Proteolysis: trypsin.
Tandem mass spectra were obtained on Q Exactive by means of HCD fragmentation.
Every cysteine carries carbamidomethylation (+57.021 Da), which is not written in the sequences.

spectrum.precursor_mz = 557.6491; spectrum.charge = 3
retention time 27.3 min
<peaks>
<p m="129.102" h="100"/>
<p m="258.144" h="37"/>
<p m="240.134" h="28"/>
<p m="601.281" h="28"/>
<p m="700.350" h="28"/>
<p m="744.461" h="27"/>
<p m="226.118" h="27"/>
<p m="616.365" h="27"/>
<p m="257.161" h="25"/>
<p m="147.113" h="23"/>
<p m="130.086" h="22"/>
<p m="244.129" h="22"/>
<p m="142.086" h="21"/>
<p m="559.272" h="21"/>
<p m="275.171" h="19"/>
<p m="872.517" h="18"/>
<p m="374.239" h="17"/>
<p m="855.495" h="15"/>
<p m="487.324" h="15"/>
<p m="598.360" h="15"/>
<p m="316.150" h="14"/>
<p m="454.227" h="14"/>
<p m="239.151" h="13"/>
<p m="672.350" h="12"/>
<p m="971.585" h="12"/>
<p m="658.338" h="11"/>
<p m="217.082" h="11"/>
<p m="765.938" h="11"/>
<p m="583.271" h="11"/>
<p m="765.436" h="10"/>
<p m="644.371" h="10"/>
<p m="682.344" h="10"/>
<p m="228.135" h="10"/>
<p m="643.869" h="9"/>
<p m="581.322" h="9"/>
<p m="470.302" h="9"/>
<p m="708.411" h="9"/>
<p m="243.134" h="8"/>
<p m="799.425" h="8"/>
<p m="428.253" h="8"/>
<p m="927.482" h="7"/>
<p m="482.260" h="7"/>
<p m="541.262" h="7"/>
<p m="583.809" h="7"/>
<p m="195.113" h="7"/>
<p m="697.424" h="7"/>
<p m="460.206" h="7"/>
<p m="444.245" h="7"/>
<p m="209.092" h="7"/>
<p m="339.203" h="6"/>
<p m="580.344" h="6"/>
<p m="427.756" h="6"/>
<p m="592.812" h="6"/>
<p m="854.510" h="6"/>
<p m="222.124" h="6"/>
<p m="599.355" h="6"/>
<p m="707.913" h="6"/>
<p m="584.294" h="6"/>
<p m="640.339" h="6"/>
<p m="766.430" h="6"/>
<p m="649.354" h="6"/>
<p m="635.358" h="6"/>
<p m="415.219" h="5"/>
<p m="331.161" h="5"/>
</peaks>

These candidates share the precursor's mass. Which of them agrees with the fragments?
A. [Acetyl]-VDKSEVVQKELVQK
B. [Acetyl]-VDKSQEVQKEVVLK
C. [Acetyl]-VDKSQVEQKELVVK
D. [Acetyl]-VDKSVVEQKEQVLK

The answer is A. Matched b and y ions by option: 18 for A, 5 for B, 5 for C and 12 for D.

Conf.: 99%
Ions assigned: [(129.10, "y1-H2O"), (130.09, "y1-NH3"), (142.09, "b1"), (147.11, "y1"), (217.08, "SE internal"), (228.14, "VQ internal"), (243.13, "EL internal"), (244.13, "DK internal"), (257.16, "y2-H2O"), (258.14, "y2-NH3"), (275.17, "y2"), (316.15, "SEV internal"), (331.16, "DKS internal"), (374.24, "y3"), (415.22, "SEVV internal"), (427.76, "y7-H2O²⁺"), (428.25, "y7-NH3²⁺"), (444.25, "KSEV internal"), (454.23, "b4-H2O"), (460.21, "DKSE internal"), (470.30, "y4-NH3"), (487.32, "y4"), (583.27, "b5-H2O"), (583.81, "b10-H2O²⁺"), (584.29, "b10-NH3²⁺"), (592.81, "b10²⁺"), (598.36, "y5-H2O"), (601.28, "b5"), (616.37, "y5"), (635.36, "y11-NH3²⁺"), (643.87, "y11²⁺"), (644.37, "y11²⁺ 13C"), (649.35, "b11²⁺"), (682.34, "b6-H2O"), (700.35, "b6"), (707.91, "y12²⁺"), (708.41, "y12²⁺ 13C"), (744.46, "y6"), (765.44, "y13²⁺"), (765.94, "y13²⁺ 13C"), (799.43, "b7"), (854.51, "y7-H2O"), (855.50, "y7-NH3"), (872.52, "y7"), (927.48, "b8"), (971.59, "y8")]